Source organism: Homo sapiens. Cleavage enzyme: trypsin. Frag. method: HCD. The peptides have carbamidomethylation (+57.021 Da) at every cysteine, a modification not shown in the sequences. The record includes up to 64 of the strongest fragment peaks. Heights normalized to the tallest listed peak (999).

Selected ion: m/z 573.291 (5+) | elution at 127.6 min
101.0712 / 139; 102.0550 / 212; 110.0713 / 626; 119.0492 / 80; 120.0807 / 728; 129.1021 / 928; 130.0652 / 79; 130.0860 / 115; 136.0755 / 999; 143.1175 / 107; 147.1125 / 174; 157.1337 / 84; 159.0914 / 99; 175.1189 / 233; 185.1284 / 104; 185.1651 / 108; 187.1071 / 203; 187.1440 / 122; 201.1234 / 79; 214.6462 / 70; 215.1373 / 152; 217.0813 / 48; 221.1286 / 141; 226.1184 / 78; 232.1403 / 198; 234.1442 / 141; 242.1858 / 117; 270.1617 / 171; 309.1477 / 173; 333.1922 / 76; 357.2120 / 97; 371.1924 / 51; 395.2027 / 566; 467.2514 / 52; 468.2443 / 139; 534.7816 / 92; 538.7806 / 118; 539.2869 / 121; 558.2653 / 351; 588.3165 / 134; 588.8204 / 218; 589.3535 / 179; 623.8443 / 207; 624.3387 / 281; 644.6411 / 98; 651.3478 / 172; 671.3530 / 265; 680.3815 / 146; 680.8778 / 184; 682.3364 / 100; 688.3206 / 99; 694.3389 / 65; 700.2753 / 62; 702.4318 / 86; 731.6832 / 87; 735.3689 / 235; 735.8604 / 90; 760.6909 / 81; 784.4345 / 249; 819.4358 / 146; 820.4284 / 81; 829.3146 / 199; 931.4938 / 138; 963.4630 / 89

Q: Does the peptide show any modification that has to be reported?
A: Yes: oxidation on M7.

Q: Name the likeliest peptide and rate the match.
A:
1) LKDVQSM(ox)DELKDVYNHFLLYYGR [0.99]

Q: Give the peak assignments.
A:
imm. Q	101.0712
imm. E	102.0550
imm. H	110.0713
imm. F	120.0807
imm. Y	136.0755
y1	175.1189
y2	232.1403
b2	242.1858
b3	357.2120
y3	395.2027
y8 2+	534.7816
y4	558.2653
b16 3+	644.6411
y5	671.3530
y16 3+	682.3364
y6	784.4345
y7	931.4938